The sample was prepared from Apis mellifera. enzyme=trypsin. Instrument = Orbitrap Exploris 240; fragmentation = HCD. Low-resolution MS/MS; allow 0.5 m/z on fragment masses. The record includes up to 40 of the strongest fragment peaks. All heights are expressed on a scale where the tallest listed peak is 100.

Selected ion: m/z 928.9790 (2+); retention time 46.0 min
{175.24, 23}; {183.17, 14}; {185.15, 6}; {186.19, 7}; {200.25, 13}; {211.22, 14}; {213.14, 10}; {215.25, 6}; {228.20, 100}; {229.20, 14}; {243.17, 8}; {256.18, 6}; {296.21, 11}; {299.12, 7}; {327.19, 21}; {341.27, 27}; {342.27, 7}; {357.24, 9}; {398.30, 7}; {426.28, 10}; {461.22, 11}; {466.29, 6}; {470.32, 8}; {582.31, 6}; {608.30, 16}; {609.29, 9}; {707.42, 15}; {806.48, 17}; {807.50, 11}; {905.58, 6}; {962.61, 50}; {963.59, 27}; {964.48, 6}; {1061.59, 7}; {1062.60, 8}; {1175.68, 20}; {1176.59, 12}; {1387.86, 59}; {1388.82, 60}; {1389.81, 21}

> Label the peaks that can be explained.
175.24,y1
200.25,a2
211.22,b2-NH3
228.20,b2
341.27,b3
461.22,y4
470.32,b4
608.30,y5
707.42,y6
806.48,y7
807.50,y7 M+1
905.58,y8
962.61,y9
963.59,y9 M+1
1061.59,y10
1175.68,y11
1176.59,y11 M+1
1387.86,y13
1388.82,y13 M+1

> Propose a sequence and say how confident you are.
1. LNLEPDNVGVVVFGNDR (99%)

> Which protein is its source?
ATP synthase subunit alpha (409114, A0A7M7R5I4), residues 101 to 117.

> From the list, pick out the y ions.
y1, y4, y5, y6, y7, y8, y9, y10, y11 and y13.

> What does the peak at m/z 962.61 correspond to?
At m/z 962.61: y9, corresponding to the last 9 residues (GVVVFGNDR), charge 1+.